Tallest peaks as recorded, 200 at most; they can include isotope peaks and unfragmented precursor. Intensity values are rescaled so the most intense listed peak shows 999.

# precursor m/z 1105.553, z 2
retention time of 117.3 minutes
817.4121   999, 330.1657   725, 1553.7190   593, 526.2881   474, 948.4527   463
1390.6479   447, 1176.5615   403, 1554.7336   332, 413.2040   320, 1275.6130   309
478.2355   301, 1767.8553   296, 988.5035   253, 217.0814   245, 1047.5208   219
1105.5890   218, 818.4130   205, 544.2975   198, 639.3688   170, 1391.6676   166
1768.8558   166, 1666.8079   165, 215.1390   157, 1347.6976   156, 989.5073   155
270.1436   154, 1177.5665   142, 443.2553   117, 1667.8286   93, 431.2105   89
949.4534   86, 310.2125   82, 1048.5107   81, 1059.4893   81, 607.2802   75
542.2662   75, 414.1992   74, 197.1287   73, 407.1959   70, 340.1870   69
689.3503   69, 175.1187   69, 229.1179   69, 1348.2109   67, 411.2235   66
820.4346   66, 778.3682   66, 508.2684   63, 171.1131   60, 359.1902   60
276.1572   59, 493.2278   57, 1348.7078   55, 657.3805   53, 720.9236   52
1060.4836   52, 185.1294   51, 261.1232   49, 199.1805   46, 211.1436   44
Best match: TDLITLYDVEVMPLEAMEK, 99%
Chemical formula: C98H160N20O33S2 | Calculated monoisotopic mass: 2209.0898 Da | Share of listed intensity explained: 74% | Backbone bonds with an ion: 14 of 18 | Source protein: Uncharacterized protein (MXAN_3387, Q1D6Y9) | Observed mass: 2209.091 Da | Stretches of unproven order: T1-D2, D8-V9, P13-L14, E18-K19
Peak assignments:
  197.1287 int. IT-H2O
  211.1436 int. PL
  215.1390 int. IT
  217.0814 b_2
  229.1179 int. DL
  276.1572 y_2
  330.1657 b_3
  340.1870 int. PLE
  407.1959 y_3
  411.2235 int. PLEA
  443.2553 b_4
  478.2355 y_4
  493.2278 int. TLYD
  526.2881 b_5-H2O
  542.2662 int. PLEAM
  544.2975 b_5
  607.2802 y_5
  639.3688 b_6-H2O
  657.3805 b_6
  817.4121 y_7
  818.4130 y_7 13C
  948.4527 y_8
  949.4534 y_8 13C
  988.5035 y_17-H2O++
  1047.5208 y_9
  1176.5615 y_10
  1177.5665 y_10 13C
  1390.6479 y_12
  1553.7190 y_13
  1554.7336 y_13 13C
  1666.8079 y_14
  1767.8553 y_15
  1768.8558 y_15 13C

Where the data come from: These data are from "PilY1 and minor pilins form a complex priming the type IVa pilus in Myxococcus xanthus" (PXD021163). The sample was taken from Myxococcus xanthus DK 1622. Experimental condition: strain: DK1622 derivative. Digestion was done with trypsin. The measurements were made on Q Exactive.